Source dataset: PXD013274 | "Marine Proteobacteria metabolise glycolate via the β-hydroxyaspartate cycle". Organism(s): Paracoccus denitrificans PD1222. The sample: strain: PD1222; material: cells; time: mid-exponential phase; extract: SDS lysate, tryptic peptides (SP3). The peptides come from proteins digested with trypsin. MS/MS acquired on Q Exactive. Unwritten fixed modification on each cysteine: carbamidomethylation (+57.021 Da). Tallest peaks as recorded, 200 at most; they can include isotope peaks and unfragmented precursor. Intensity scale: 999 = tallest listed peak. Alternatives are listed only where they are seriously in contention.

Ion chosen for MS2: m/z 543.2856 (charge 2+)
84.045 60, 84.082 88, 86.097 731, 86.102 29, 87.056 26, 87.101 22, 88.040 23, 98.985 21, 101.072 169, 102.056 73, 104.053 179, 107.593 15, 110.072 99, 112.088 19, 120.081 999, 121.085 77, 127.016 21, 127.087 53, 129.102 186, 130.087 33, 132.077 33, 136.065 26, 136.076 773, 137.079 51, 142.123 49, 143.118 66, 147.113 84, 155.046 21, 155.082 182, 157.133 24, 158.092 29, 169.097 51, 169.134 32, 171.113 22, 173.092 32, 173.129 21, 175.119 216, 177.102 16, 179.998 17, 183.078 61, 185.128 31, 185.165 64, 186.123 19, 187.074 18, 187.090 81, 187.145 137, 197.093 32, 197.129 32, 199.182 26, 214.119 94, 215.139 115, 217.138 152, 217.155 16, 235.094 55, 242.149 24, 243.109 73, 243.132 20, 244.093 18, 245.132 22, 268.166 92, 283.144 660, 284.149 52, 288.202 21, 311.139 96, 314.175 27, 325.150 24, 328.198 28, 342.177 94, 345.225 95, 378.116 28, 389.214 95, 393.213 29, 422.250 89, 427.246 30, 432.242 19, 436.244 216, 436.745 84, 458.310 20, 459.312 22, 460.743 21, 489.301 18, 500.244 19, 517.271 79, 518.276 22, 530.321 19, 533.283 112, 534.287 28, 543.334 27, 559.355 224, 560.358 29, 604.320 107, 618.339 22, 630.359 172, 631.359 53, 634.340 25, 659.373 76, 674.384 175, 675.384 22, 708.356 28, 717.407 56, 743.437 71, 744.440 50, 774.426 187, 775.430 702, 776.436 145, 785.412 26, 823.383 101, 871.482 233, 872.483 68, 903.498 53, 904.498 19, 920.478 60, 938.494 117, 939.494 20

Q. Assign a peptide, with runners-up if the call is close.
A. FYTDTLGLR
P(correct): 99%

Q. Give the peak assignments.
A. 120.081 (immonium F); 136.076 (immonium Y); 86.097 (immonium L/I); 775.430 (y7); 283.144 (a2); 559.355 (y5); 175.119 (y1); 674.384 (y6); 776.436 (y7 iso1); 187.145 (internal TL-CO); 938.494 (y8); 215.139 (internal TL); 311.139 (b2); 345.225 (y3); 121.085 (immonium F iso1); 143.118 (internal LG-CO); 920.478 (y8-H2O); 284.149 (a2 iso1); 137.079 (immonium Y iso1); 197.129 (internal TL-H2O); 158.092 (y1-NH3); 560.358 (y5 iso1); 328.198 (y3-NH3); 88.040 (immonium D); 675.384 (y6 iso1); 171.113 (internal LG); 87.101 (immonium L/I iso1); 288.202 (y2); 460.743 (y8-H2O²⁺); 939.494 (y8 iso1); 458.310 (y4); 112.088 (immonium R-NH3)